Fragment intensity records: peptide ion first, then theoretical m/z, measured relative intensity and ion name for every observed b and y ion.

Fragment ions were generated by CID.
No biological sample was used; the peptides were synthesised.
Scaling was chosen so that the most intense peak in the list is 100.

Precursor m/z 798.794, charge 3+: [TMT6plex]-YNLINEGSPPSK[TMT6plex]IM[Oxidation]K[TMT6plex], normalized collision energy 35
  376.276, 17 = y1+
  620.361, 33 = b3+
  637.899, 50 = y7++
  709.926, 17 = y9++
  733.445, 33 = b4+
  831.468, 17 = y11++
  879.993, 17 = b12++
  936.535, 17 = b13++
  976.530, 33 = b6+
  1120.584, 100 = b8+

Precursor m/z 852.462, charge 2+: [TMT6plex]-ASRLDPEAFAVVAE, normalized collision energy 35
  417.234, 1 = y4+
  488.271, 1 = y5+
  499.777, 4 = b7++
  535.296, 4 = b8++
  544.340, 6 = b3+
  608.830, 29 = b9++
  635.340, 1 = y6+
  644.348, 7 = b10++
  657.424, 4 = b4+
  658.846, 70 = y12++
  693.883, 5 = b11++
  743.417, 80 = b12++
  772.451, 100 = b5+
  778.935, 2 = b13++
  932.472, 28 = y9+
  998.547, 5 = b7+
  1069.584, 5 = b8+
  1216.652, 6 = b9+
  1287.689, 1 = b10+
  1316.684, 5 = y12+
  1485.826, 1 = b12+

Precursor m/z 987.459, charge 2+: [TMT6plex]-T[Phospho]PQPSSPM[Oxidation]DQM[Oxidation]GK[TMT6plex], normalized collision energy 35
  376.276, 2 = y1+
  411.184, 36 = b1+
  433.297, 3 = y2+
  580.333, 1 = y3+
  636.296, 29 = b3+
  669.815, 5 = y10++
  708.391, 25 = y4+
  782.371, 9 = y12++
  820.380, 3 = b5+
  823.418, 3 = y5+
  907.412, 100 = b6+
  970.453, 3 = y6+
  1004.465, 3 = b7+
  1067.506, 11 = y7+
  1151.500, 2 = b8+
  1154.538, 6 = y8+
  1266.527, 20 = b9+
  1338.623, 27 = y10+
  1394.586, 2 = b10+
  1563.734, 58 = y12+

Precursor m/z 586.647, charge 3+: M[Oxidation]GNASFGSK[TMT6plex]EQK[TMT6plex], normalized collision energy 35
  205.064, 9 = b2+
  317.192, 2 = y3++
  319.107, 14 = b3+
  376.276, 28 = y1+
  390.144, 22 = b4+
  477.176, 14 = b5+
  495.821, 25 = y4++
  504.334, 34 = y2+
  539.337, 32 = y5++
  563.282, 23 = b9++
  567.848, 100 = y6++
  624.245, 9 = b6+
  627.803, 34 = b10++
  633.377, 31 = y3+
  641.382, 95 = y7++
  681.266, 3 = b7+
  684.898, 88 = y8++
  691.832, 8 = b11++
  720.417, 57 = y9++
  768.298, 6 = b8+
  777.438, 20 = y10++
  805.949, 8 = y11++